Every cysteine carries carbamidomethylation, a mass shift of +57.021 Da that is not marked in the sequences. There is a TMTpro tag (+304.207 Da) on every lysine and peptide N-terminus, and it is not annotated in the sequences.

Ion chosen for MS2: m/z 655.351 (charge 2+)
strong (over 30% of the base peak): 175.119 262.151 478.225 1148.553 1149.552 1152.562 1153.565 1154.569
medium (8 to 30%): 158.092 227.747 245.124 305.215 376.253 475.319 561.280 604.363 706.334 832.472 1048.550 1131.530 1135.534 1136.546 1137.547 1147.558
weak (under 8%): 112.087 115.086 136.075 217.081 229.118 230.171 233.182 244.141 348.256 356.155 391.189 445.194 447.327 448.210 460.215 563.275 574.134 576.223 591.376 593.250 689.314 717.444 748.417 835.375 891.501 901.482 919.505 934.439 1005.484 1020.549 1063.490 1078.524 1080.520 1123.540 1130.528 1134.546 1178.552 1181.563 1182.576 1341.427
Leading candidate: AVELDSESR (prob. 0.99)
Modifications: only the fixed ones
Chemical formula: C48[13C]7H93N13[15N]2O21
Cleavages seen: 8 of 8
Protein: MIT domain-containing protein 1 (MITD1, Q8WV92)
Position in protein: 22-30
Observed mass: 1308.687 Da
Order not shown by the fragments: none
Peak annotations:
mz,ion
478.23,y(4)
262.15,y(2)
175.12,y(1)
832.47,b(5)
604.36,b(3)
376.25,b(1)
706.33,y(6)
245.12,y(2)-NH3
158.09,y(1)-NH3
475.32,b(2)
305.22,intact tag
1048.55,b(7)
717.44,b(4)
934.44,y(8)
835.38,y(7)
229.12,int. VE
348.26,a(1)
919.51,b(6)
460.22,y(4)-H2O
593.25,y(5)
447.33,a(2)
576.22,y(5)-NH3
217.08,int. SE
391.19,y(3)
901.48,b(6)-H2O
244.14,y(2)-H2O
112.09,imm R-NH3
1020.55,a(7)
689.31,y(6)-NH3
445.19,int. ELDS

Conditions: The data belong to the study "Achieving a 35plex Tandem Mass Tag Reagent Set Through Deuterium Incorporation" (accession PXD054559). The sample was obtained from Homo sapiens. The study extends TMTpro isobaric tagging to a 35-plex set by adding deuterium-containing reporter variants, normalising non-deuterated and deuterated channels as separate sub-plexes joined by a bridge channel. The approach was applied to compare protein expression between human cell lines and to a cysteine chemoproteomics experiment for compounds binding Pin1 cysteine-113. Experimental condition: material: cells. Protease: trypsin. These are HCD spectra.